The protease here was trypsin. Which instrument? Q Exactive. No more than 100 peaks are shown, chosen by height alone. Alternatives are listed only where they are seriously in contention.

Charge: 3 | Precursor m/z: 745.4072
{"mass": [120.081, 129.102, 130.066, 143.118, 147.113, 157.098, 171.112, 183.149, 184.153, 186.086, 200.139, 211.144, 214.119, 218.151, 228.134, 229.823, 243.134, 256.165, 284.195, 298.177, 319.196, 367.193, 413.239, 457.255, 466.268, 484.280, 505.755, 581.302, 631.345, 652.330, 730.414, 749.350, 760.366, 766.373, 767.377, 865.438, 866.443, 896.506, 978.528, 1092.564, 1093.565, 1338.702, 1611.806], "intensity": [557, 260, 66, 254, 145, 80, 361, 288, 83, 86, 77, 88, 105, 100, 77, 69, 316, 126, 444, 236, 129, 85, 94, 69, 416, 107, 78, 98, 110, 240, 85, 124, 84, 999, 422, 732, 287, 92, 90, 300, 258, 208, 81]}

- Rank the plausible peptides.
  GLIEPISSVFVNLVNADFTAK
Match probability: 0.99

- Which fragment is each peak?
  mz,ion
120.081,F immonium
129.102,y1-H2O
143.118,a2
147.113,y1
171.112,b2
183.149,internal PI-CO
184.153,internal PI-CO isotope
186.086,internal NA
200.139,y2-H2O
211.144,internal PI
214.119,internal VN
218.151,y2
228.134,internal NL
243.134,internal IE
284.195,b3
298.177,internal PIS
319.196,y3
413.239,b4
466.268,y4
484.280,internal PISSV
631.345,internal PISSVF
652.330,y6
749.350,y7-NH3
766.373,y7
767.377,y7 isotope
865.438,y8
866.443,y8 isotope
896.506,b9
978.528,y9
1092.564,y10
1093.565,y10 isotope
1338.702,y12

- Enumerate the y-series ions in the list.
  y1, y2, y3, y4, y6, y7, y8, y9, y10 and y12.